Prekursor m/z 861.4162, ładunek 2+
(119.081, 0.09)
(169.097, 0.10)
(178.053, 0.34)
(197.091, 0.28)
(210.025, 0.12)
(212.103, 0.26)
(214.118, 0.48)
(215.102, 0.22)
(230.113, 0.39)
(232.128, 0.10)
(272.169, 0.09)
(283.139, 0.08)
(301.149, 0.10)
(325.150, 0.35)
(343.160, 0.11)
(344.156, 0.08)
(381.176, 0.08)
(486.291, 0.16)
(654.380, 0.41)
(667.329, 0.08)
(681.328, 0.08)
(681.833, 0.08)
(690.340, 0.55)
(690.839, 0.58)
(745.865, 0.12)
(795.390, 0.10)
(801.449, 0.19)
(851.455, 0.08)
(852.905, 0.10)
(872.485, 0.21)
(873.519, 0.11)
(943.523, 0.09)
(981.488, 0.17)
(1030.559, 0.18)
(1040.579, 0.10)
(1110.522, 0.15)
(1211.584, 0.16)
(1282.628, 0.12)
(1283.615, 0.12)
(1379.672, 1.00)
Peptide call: [Acetyl]-ATQPATESVQC[Carbamidomethyl]FGRK, secure
PTMs: acetylation on the N-terminus and carbamidomethylation on C11
Mass error: -1.4 ppm
Explained intensity: 62%
Bond coverage: 8 of 14
Neutral mass: 1720.818 Da
Residues the ladder does not order: A1-T2, S8-V9, C11-K15
Peak identities: y5 667.329; y6 795.390; y8 981.488; y9 1110.522; y10 1211.584; y11 1282.628; y12 1379.672; y12^2 690.340; b2 215.102; b3 343.160; y12-H2O^2 681.328; y12-NH3^2 681.833; y13-NH3^2 745.865; b2-H2O 197.091; b3-H2O 325.150; p-NH3^2 852.905; internal PA 169.097; internal TQ-H2O 212.103; internal TQ 230.113; y12^2+i 690.839; y11+i 1283.615

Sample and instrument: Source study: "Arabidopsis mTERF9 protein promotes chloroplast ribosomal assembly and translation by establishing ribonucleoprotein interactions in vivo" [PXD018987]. The origin of the sample is Arabidopsis thaliana. The experiment used Q Exactive as its mass spectrometer.